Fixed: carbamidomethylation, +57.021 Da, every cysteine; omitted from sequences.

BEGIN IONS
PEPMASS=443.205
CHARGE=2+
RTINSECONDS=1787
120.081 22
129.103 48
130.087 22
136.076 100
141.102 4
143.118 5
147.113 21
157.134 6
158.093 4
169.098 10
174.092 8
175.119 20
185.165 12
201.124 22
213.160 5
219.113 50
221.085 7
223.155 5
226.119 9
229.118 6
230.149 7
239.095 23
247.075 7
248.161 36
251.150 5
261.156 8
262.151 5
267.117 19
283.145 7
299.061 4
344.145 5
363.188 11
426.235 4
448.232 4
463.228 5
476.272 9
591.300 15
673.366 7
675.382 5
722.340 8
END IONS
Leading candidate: YMDIDTK (confident)
Monoisotopic mass: 884.3950 Da; Backbone bonds with an ion: 6 of 6; Precursor neutral mass: 884.395 Da
Labelled peaks: 147.113 y1 | 248.161 y2 | 363.188 y3 | 476.272 y4 | 591.300 y5 | 722.340 y6 | 129.103 y1-H2O | 130.087 y1-NH3 | 230.149 y2-H2O | 267.117 a2 | 201.124 DI-CO internal | 229.118 DI internal | 247.075 MD internal | 344.145 DID internal | 136.076 immonium Y

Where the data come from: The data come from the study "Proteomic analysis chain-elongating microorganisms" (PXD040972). The sample: organism: Clostridium kluyveri-dominated enrichment culture; material: cell pellet; medium: mineral medium. The enzyme used for digestion was trypsin. Acquisition: HCD on Q Exactive.